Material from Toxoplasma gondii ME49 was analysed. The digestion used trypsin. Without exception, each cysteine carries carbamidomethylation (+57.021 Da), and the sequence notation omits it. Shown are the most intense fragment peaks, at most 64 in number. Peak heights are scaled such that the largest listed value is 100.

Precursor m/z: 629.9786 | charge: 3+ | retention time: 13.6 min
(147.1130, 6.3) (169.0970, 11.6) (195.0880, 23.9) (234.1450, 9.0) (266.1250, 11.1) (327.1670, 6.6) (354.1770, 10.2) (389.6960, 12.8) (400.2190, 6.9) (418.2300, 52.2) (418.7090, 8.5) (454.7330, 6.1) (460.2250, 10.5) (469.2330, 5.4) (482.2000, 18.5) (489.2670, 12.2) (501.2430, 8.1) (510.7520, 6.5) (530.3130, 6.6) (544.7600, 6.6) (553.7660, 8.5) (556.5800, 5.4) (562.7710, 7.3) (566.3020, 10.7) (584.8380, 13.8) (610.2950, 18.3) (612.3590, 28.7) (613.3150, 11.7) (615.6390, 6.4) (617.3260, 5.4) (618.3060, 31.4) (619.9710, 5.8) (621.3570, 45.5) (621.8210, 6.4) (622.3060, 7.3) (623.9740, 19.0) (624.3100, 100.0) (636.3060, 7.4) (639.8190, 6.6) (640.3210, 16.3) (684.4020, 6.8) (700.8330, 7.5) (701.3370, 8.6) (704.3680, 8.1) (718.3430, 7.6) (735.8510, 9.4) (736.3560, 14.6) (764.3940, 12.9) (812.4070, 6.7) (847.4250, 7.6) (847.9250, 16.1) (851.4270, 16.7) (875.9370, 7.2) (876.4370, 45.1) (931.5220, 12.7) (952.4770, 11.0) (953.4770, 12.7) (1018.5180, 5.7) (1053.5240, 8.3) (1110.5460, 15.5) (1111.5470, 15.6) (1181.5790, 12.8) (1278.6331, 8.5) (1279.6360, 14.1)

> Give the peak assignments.
mz,ion
147.1130,y1
234.1450,y2
418.2300,y4
489.2670,y5
617.3260,y6
764.3940,y7
851.4270,y8
952.4770,y9
1053.5240,y10
1110.5460,y11
1181.5790,y12
1278.6331,y13
639.8190,y13++
847.4250,y17++
875.9370,y18++
195.0880,b2
266.1250,b3
482.2000,b5
610.2950,b6
354.1770,b7++
389.6960,b8++
562.7710,b12++
636.3060,b13++
735.8510,b15++
400.2190,y4-H2O
553.7660,b12-H2O++
623.9740,prec-H2O+++
169.0970,internal PA
327.1670,internal PAGT
736.3560,b15++ 13C
953.4770,y9 13C
1111.5470,y11 13C

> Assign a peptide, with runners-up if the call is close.
HGASEKPAGTTSFQAPSSK (very strong)

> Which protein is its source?
RNA helicase (TGME49_221660, S8GJH3), residues 363 to 381.

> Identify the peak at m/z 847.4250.
Identity of m/z 847.4250: y17++ - the last 17 residues (ASEKPAGTTSFQAPSSK), charge 2+.

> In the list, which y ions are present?
y1, y2, y4, y5, y6, y7, y8, y9, y10, y11, y12, y13, y17 and y18.